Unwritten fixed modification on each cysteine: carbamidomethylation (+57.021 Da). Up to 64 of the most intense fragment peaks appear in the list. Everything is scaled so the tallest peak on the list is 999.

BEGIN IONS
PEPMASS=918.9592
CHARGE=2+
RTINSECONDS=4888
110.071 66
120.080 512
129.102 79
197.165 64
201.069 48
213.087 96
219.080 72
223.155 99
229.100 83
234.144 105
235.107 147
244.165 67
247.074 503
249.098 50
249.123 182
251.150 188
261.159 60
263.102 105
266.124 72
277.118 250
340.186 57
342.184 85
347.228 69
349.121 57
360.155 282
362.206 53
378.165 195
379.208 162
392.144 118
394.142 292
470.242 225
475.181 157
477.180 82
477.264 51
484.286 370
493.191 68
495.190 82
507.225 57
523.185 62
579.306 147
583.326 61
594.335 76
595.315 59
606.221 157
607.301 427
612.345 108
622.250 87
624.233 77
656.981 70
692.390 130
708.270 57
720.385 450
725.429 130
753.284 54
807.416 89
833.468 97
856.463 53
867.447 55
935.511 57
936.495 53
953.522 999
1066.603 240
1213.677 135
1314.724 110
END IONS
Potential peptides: {"MDFETFLPMLQHISK": 0.99}
Explained intensity: 84%
Order not fixed by the main ion series: M1-D2, S14-K15
What each peak is: 110.071 [imm H], 120.080 [imm F], 129.102 [y1-18], 219.080 [a2], 223.155 [internal HI-28], 229.100 [internal PM], 234.144 [y2], 235.107 [internal DF-28], 247.074 [b2], 249.123 [internal TF], 251.150 [internal HI], 261.159 [internal FL], 263.102 [internal DF], 266.124 [internal QH], 277.118 [internal FE], 342.184 [internal LPM], 347.228 [y3], 360.155 [internal FET-18], 362.206 [internal TFL], 378.165 [internal FET], 379.208 [internal LQH], 392.144 [internal DFE], 394.142 [b3], 470.242 [internal PMLQ], 477.264 [y8^2+], 484.286 [y4], 493.191 [internal DFET], 495.190 [a4], 523.185 [b4], 594.335 [y5-18], 595.315 [y5-17], 606.221 [b5-18], 607.301 [internal PMLQH], 612.345 [y5], 624.233 [b5], 720.385 [internal PMLQHI], 725.429 [y6], 753.284 [b6-18], 856.463 [y7], 935.511 [y8-18], 936.495 [y8-17], 953.522 [y8], 1066.603 [y9], 1213.677 [y10], 1314.724 [y11]

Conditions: Species: Homo sapiens. Sample conditions: clinical group: histologically normal; time: adult; material: heart; extract: SDS-PAGE gel protein fractionation; method: gel fractionation, LTQ Orbitrap Elite; fraction: 17. Acquired with HCD fragmentation.